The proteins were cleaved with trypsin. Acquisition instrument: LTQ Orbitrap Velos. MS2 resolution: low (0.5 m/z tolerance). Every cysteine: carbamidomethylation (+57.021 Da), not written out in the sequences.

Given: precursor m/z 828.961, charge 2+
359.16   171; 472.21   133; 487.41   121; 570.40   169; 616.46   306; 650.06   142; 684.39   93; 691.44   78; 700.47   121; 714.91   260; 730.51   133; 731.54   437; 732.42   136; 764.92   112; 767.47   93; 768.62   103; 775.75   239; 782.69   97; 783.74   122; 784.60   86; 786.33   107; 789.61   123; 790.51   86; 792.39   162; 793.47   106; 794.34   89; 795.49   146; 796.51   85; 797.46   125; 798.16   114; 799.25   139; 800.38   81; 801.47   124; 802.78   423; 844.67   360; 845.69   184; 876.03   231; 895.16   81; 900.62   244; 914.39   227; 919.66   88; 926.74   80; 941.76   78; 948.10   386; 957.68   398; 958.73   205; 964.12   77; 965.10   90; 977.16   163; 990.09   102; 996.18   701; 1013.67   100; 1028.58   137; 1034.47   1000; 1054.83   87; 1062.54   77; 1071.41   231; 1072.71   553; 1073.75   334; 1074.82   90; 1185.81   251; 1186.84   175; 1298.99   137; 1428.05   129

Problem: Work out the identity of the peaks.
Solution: 487.41 -> y4, 616.46 -> y5, 731.54 -> y6, 844.67 -> y7, 957.68 -> y8, 1072.71 -> y9, 1185.81 -> y10, 1298.99 -> y11, 1428.05 -> y12, 359.16 -> b3, 472.21 -> b4, 700.47 -> b6, 926.74 -> b8, 795.49 -> b7-H2O, 1013.67 -> a9, 650.06 -> y11++ or b11++, 732.42 -> y6 13C, 845.69 -> y7 13C, 958.73 -> y8 13C, 1073.75 -> y9 13C, 1186.84 -> y10 13C

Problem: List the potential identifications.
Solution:
1. TQELLDILDEKAIR (secure, 99%)

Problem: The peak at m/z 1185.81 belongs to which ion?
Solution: m/z 1185.81 represents y10, namely the last 10 residues (LDILDEKAIR), charge 1+.

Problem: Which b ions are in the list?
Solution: b3, b4, b6 and b8.

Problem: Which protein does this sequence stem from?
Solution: Alpha-2-macroglobulin like 1 (A2ML1, A0A8V0ZQ48), residues 728 to 741.